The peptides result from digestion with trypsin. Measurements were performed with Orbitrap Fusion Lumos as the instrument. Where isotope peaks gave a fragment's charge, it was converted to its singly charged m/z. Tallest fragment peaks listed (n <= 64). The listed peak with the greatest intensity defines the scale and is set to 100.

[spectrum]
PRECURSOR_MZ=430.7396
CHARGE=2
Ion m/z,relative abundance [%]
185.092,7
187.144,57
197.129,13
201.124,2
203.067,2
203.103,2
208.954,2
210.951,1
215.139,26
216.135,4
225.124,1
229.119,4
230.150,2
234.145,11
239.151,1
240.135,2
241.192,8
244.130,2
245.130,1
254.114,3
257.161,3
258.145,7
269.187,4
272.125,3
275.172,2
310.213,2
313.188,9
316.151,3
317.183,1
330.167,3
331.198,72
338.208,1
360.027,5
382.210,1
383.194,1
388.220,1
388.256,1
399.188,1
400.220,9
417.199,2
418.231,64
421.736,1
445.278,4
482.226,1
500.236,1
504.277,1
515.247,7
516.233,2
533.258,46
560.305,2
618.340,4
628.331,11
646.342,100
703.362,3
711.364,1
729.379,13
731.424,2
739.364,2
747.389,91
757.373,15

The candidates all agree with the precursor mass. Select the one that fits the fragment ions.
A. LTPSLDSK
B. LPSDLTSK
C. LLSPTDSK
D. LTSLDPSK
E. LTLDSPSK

Candidate E: LTLDSPSK. Matches (b and y ions) = 4 for A, 2 for B, 2 for C, 5 for D and 7 for E.

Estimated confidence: firm
Interpreted peaks: 185.092 is internal SP | 187.144 is a2 | 197.129 is b2-H2O | 201.124 is internal LD-CO | 203.067 is internal DS | 215.139 is b2 | 216.135 is y2-H2O | 229.119 is internal LD | 234.145 is y2 | 254.114 is internal SPS-H2O | 272.125 is internal SPS | 310.213 is b3-H2O | 313.188 is y3-H2O | 316.151 is internal LDS | 330.167 is internal TLD | 331.198 is y3 | 400.220 is y4-H2O | 417.199 is internal TLDS | 418.231 is y4 | 421.736 is precursor-H2O++ | 515.247 is y5-H2O | 516.233 is y5-NH3 | 533.258 is y5 | 628.331 is y6-H2O | 646.342 is y6 | 729.379 is y7-H2O | 747.389 is y7